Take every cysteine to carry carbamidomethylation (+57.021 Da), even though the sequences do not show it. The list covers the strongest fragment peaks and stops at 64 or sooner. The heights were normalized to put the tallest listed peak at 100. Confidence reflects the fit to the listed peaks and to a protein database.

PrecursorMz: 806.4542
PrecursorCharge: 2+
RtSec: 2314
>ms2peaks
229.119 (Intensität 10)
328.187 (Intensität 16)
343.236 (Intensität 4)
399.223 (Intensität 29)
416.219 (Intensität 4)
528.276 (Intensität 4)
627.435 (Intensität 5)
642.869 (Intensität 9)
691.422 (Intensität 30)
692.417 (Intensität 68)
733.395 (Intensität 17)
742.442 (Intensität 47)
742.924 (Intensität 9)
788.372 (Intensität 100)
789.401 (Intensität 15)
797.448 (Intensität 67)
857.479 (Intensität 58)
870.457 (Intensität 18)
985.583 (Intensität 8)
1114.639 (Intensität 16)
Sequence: VEVAVEKN(+0.98)DRKPVK - 98%
Molecular formula: C70H122N20O23
Theoretical neutral mass: 1610.8992 Da
Error: -3.3 ppm
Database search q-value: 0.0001
Source protein: Small ribosomal subunit protein uS19 (rpsS, Q88QN1)
Order not fixed by the main ion series: V1-E2, R10-K11, P12-V13
Fragment ions:
229.119: b2
328.187: b3
343.236: y3
399.223: b4
627.435: y5
642.869: y11²⁺
733.395: b13²⁺
797.448: precursor-H2O²⁺
857.479: y7
870.457: b8
985.583: y8
1114.639: y9

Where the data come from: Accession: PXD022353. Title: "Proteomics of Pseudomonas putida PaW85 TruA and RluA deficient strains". Biological source: Pseudomonas putida KT2440. Recorded for this sample: strain: PaW85 (KT2440 isogenic); material: whole cells; genotype: wild type; medium: M9 glucose + casamino acids; time: mid-log phase. The sample was digested using trypsin. Which instrument? LTQ Orbitrap XL.